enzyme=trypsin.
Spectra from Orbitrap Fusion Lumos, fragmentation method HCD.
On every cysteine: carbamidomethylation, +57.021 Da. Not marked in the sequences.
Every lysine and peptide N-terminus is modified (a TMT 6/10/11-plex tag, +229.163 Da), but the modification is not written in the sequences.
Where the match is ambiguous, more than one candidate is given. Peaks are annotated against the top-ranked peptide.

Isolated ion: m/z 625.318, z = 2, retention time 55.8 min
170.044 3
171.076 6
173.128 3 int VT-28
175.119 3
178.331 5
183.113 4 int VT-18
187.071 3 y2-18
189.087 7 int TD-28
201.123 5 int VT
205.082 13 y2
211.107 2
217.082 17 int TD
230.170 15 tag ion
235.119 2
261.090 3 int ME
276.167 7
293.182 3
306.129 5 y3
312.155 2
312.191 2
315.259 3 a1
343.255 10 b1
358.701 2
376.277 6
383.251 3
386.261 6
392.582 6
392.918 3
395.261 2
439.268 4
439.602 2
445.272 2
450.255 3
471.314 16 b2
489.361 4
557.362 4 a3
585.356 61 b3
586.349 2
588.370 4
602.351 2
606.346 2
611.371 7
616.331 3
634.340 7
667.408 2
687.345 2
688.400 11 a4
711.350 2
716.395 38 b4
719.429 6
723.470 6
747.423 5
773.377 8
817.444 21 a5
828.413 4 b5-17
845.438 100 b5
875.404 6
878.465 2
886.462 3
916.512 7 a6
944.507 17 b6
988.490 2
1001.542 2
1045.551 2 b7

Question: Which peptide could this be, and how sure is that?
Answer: LQNMEVTDA (99%)